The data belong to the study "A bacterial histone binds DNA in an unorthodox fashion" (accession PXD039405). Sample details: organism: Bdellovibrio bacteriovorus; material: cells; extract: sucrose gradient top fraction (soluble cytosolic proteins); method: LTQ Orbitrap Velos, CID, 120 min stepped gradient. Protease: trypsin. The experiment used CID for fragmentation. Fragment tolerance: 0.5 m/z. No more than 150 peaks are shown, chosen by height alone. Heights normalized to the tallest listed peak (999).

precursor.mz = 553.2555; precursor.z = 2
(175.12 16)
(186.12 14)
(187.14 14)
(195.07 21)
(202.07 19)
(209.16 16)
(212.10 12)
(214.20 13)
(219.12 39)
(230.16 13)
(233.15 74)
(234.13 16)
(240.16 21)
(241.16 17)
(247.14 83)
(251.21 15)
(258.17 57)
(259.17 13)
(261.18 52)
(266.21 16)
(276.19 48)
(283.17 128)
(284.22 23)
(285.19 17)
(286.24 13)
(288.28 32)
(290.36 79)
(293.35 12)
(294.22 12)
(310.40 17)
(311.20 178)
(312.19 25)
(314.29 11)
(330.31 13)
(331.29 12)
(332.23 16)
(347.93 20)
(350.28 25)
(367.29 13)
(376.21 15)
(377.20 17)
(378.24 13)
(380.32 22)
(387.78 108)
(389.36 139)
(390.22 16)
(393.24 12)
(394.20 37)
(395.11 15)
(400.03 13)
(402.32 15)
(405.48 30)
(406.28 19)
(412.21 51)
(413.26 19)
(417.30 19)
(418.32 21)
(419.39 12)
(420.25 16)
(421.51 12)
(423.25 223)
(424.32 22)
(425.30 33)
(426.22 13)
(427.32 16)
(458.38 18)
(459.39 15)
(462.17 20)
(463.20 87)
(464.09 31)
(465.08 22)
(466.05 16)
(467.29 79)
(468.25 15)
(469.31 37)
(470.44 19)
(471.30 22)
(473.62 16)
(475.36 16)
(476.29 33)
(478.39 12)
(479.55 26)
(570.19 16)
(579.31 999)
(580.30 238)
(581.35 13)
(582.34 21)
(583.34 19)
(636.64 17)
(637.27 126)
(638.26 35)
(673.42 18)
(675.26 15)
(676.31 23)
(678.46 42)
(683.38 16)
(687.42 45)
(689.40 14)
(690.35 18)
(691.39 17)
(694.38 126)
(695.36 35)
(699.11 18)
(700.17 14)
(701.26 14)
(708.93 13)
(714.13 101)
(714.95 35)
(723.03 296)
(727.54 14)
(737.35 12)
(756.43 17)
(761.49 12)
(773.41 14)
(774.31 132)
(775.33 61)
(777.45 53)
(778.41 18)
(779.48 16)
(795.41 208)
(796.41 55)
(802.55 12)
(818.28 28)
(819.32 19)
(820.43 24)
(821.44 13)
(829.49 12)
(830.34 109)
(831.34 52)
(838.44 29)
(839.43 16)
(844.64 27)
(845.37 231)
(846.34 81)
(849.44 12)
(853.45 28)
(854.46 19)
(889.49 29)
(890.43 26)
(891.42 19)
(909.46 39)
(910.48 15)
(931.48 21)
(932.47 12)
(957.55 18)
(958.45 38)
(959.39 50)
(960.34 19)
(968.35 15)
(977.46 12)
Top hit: M[+15.9949]YTDPGHIR, firm
PTMs: oxidation on M1; Error: -5.2 ppm; Explained intensity: 37%; Backbone bonds with an ion: 7 of 8; From protein: Tryptophan--tRNA ligase (B9G79_15805, A0A1Z3NBT5); Residues: 221-229; Order not shown by the fragments: P5-G6
Annotation: y2 288.28; y3 425.30; y5 579.31; y6 694.38; y7 795.41; y8 958.45; b2 311.20; b3 412.21; b7 818.28; b8 931.48; y6-H2O 676.31; y7-H2O 777.45; y7-H2O 2+ 389.36; b3-H2O 394.20; a2 283.17; b3 M+1 413.26; y3 M+1 426.22; y5 M+1 580.30; y6 M+1 695.36; y7-H2O M+1 778.41; y7 M+1 796.41; b8 M+1 932.47